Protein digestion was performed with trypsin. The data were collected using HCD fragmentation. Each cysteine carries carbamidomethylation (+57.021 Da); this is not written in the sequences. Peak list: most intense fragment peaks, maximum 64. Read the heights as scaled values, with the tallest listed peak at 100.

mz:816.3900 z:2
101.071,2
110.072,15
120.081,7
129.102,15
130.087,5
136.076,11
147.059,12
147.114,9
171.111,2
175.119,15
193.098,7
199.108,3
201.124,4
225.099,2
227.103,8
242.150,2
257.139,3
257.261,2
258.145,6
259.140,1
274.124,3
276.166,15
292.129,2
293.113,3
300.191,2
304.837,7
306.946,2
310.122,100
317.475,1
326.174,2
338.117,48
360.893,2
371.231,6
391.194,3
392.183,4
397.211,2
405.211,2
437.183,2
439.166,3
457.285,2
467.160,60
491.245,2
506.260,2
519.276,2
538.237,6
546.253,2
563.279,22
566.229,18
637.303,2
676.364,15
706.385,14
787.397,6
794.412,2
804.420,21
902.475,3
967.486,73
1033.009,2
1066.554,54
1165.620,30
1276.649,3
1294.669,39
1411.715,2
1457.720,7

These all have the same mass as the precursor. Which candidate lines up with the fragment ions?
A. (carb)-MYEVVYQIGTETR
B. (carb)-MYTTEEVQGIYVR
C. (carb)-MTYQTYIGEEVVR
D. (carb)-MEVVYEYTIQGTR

Answer A: (carb)-MYEVVYQIGTETR.

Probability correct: 0.99
Assignments:
- 101.07: imm Q
- 136.08: imm Y
- 147.06: a(1)
- 175.12: y(1)
- 242.15: internal-QI
- 259.14: y(2)-NH3
- 276.17: y(2)
- 292.13: internal-YQ
- 293.11: internal-YE
- 310.12: a(2)
- 338.12: b(2)
- 392.18: internal-YEV
- 405.21: y(3)
- 439.17: a(3)
- 467.16: b(3)
- 506.26: y(4)
- 538.24: a(4)
- 546.25: y(5)-NH3
- 563.28: y(5)
- 566.23: b(4)
- 676.36: y(6)
- 787.40: y(7)-NH3
- 804.42: y(7)
- 967.49: y(8)
- 1066.55: y(9)
- 1165.62: y(10)
- 1276.65: y(11)-H2O
- 1294.67: y(11)
- 1457.72: y(12)